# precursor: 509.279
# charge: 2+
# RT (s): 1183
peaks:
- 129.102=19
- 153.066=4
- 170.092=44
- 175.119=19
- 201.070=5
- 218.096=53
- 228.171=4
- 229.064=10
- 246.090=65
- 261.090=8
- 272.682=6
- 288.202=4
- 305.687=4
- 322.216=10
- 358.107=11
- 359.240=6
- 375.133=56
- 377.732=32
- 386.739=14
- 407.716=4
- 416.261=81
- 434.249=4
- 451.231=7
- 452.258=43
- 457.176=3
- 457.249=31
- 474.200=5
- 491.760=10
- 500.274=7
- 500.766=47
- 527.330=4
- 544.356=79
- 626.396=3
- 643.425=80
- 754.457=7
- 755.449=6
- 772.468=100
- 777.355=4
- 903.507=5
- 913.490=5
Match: NMEVKGALR (prob. 99%)
Elemental formula: C42H76N14O13S | Explained intensity: 84% | Order taken from the database: none
Peaks accounted for: 772.468 y7, 416.261 y4, 643.425 y6, 544.356 y5, 246.090 b2, 375.133 b3, 218.096 a2, 500.766 prec-NH3(2+), 452.258 y8(2+), 377.732 y7-H2O(2+), 175.119 y1, 386.739 y7(2+), 358.107 b3-NH3, 229.064 b2-NH3, 322.216 y6(2+), 261.090 int ME, 754.457 y7-H2O, 500.274 prec-H2O(2+), 272.682 y5(2+), 359.240 y3, 474.200 b4, 903.507 y8, 527.330 y5-NH3, 228.171 int VK, 288.202 y2, 626.396 y6-NH3, 457.176 b4-NH3

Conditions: Conditions of this sample: run type: standard. The fragments were produced by HCD. Sample: chemically synthesised peptides.